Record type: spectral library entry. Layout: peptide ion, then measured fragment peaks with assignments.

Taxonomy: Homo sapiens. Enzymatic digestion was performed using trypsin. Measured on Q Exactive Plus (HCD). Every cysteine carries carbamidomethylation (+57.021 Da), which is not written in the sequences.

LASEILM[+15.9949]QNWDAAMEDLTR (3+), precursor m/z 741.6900
157.134 497 a2
159.077 77 int AS
159.092 784 imm. W
175.090 71
175.119 335 y1
180.102 70
185.129 470 b2
185.164 82
187.071 72 int DA
197.129 83 int LT-18
199.181 71 int IL-28
201.124 71
215.139 89 int LT
217.082 208 int SE
227.103 71
227.175 68 int IL
243.108 64 int QN
243.134 87 int EI
254.112 71
254.149 74 b3-18
261.126 80 int LM[+15.9949]
261.158 101
270.108 69 int ASE-18
272.159 136 b3
276.102 121 int M[+15.9949]Q
276.166 148 y2
285.086 109
288.119 72 int ASE
302.113 113 int WD
312.155 70 int SEI-18
330.166 186 int SEI
373.208 76 a4
383.192 224 b4-18
389.251 400 y3
390.144 112 int M[+15.9949]QN
401.204 361 b4
443.252 93 int SEIL
486.295 173 a5
496.277 143 b5-18
503.225 77 int LM[+15.9949]QN
504.279 434 y4
514.289 289 b5
544.213 68 int QNWD
609.364 68 b6-18
613.373 67
616.302 64
627.375 145 b6
633.321 756 y5
661.317 90
691.248 141
764.361 999 y6
774.413 91 b7
804.335 88
835.398 876 y7
843.411 84
902.465 73 b8
906.436 775 y8
945.510 66
978.464 67
1016.509 129 b9
1021.462 762 y9
1194.610 85
1207.542 193 y10
1321.589 90 y11
Match confidence: 0.99

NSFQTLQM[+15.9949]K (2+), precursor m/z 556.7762
84.045 142 imm. Q-17
84.082 158 imm. K-17
86.097 506 imm. L/I
87.056 279 a1
88.040 291
101.071 217 imm. Q
110.072 53
115.050 54
120.081 999 imm. F
129.066 111
129.102 326 y1-18
130.086 100 y1-17
136.076 278
147.113 222 y1
155.082 104
157.061 217
165.102 51
169.097 109
174.087 546 a2
175.118 96
182.081 296
184.072 56 b2-18
185.165 118
187.144 57
193.097 49
202.082 501 b2
207.113 418 int SF-28
226.118 84
235.108 59 int SF
239.102 224
276.134 201 int FQ
294.148 271 y2
304.130 133
311.208 149
331.140 156 b3-18
332.125 56 b3-17
339.202 206
341.183 48
349.152 234 b3
373.697 120 y6-18^2
386.241 145
404.196 148 y3-18
405.182 107 y3-17
422.205 96 y3
424.290 224
438.717 50
452.287 90
471.294 87 y4-64
535.291 134 y4
572.342 224 y5-64
636.338 481 y5
661.342 203
682.381 50
683.377 169
700.399 160 y6-64
732.414 154
747.373 213 y6-17
760.412 114
764.390 200 y6
817.419 90
847.468 168 y7-64
874.450 57
911.458 146 y7
931.473 54
Match confidence: 0.99

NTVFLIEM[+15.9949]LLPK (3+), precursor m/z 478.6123
102.055 223 imm. E
120.081 438 imm. F
121.076 156
129.066 45
129.103 188 y1-18
130.086 87 y1-17
133.086 109
136.076 60
143.081 83
147.113 231 y1
171.011 75
171.076 98
173.128 94 int TV-28
175.119 48
188.103 151 a2
198.087 133 b2-18
199.180 146 int LI-28
201.123 67 int TV
213.087 50
215.128 66
216.098 320 b2
219.149 99 int VF-28
226.155 150 y2-18
227.175 56 int LI
233.165 167 int FL-28
243.134 53 int IE
244.166 999 y2
247.144 118 int VF
259.074 105 int EM[+15.9949]-18
261.127 52 int M[+15.9949]L
261.159 113 int FL
269.160 56
277.085 110 int EM[+15.9949]
287.171 29 a3
297.155 180 b3-18
315.166 275 b3
326.170 29
331.655 120
344.163 52
357.250 178 y3
360.229 49 int VFL
372.160 179 int IEM[+15.9949]-18
374.209 62 int M[+15.9949]LL
390.169 201 int IEM[+15.9949]
417.160 49
417.663 51
444.223 63 b4-18
445.209 76 b4-17
458.241 45
462.234 186 b4
470.334 110 y4
496.834 71
503.248 84
529.312 48
557.307 110 b5-18
558.298 60
575.320 48 b5
617.369 107 y5
682.420 137
728.401 58 y6-18
746.411 217 y6
780.431 29
795.493 30 y7-64
859.495 95 y7
Match confidence: 0.99

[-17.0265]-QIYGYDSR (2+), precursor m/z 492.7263
70.066 176
72.082 230
74.061 75
84.045 88 a1
84.081 114
86.097 454 imm. L/I
87.056 28
88.040 32 imm. D
89.060 13
91.055 14
101.071 41 imm. Q
102.055 66
110.072 118
112.087 20 imm. R-17
114.092 17
116.071 14
119.049 13
120.081 114
128.107 15
129.066 35
129.102 102
130.086 58
133.043 13
136.076 999 imm. Y
141.066 14
143.118 31
147.044 14
147.113 85
155.082 18
157.134 13
158.092 35 y1-17
159.092 15
162.091 27
171.113 16
173.129 19
175.119 129 y1
183.113 17
183.149 24
185.166 14
186.124 19
187.145 19
193.097 46 int YG-28
197.128 143 a2
199.181 20
201.123 26
207.114 14 b2-18
215.140 17
221.092 63 int YG
225.124 15 b2
245.126 15 y2-17
246.156 13
262.151 281 y2
360.195 17 a3
377.178 119 y3
380.669 15 y6^2
388.187 45 b3
445.210 19 b4
447.260 13
475.268 22
540.241 86 y4
597.262 307 y5
655.392 20
661.391 14
760.323 54 y6
Match confidence: 0.99